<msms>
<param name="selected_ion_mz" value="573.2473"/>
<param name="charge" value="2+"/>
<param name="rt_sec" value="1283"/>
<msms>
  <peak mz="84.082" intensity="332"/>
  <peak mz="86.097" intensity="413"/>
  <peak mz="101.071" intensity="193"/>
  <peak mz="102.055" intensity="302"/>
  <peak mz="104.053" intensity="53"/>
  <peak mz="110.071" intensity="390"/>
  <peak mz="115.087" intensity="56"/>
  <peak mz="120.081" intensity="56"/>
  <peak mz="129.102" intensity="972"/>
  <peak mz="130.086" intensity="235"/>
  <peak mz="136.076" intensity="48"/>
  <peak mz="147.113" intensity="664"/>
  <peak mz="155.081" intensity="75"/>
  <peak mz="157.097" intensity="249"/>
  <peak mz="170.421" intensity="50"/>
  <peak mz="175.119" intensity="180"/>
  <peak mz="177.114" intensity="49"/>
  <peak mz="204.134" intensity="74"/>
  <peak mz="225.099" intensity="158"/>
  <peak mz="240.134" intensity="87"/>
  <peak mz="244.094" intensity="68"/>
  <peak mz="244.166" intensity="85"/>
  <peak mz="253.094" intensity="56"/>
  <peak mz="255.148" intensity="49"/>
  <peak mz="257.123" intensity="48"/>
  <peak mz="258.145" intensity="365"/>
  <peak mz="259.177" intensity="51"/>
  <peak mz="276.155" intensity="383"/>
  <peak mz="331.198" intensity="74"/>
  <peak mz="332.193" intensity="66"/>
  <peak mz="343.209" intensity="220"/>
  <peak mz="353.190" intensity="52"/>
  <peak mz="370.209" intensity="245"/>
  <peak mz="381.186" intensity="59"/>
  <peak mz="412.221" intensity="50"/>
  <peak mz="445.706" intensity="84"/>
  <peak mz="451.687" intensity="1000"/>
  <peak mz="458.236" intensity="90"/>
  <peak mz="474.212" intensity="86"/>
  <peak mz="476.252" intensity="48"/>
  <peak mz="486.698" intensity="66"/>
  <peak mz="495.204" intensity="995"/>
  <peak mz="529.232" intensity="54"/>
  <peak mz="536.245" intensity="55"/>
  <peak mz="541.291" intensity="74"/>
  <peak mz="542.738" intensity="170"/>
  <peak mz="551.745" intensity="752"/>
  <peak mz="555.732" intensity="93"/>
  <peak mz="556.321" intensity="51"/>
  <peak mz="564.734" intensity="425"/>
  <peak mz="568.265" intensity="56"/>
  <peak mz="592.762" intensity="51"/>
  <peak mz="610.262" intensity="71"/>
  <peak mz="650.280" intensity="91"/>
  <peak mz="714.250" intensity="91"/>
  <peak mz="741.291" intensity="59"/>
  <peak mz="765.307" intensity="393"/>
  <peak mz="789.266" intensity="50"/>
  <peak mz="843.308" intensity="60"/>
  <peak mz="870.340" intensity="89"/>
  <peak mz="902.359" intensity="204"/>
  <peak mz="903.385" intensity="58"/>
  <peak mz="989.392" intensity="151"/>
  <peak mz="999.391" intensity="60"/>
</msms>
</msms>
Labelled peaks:
immonium K-NH3 84.082
immonium L/I 86.097
immonium E 102.055
immonium M 104.053
immonium H 110.071
a1+ 129.102
y1-NH3+ 130.086
y1+ 147.113
b1+ 157.097
SH internal 225.099
HD internal 253.094
y2-H2O+ 258.145
y2+ 276.155
a3+ 353.190
b3+ 381.186
y7++ 451.687
y8++ 495.204
prec-NH3++ 564.734
b5+ 610.262
y5+ 650.280
b6+ 741.291
y6+ 765.307
b7+ 870.340
y7+ 902.359
y8+ 989.392
b8+ 999.391
Assignment: [Carbamyl]-LSHDNMEEK (confidence 0.99)
Modifications: carbamylation on the N-terminus
Elemental formula: C45H72N14O19S
Theoretical neutral mass: 1144.4819 Da
Precursor mass error: -1.6 ppm
From protein: Serine/threonine-protein phosphatase 1 regulatory subunit 10 (PPP1R10, Q96QC0)
Location: 450-458
Protein's organism: Homo sapiens
Precursor neutral mass: 1144.480 Da

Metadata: Species sampled: Homo sapiens. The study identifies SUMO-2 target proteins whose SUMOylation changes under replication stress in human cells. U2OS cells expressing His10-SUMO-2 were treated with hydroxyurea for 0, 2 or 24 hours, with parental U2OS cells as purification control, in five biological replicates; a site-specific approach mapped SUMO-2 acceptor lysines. Proteolysis: trypsin. The spectra were recorded with HCD fragmentation.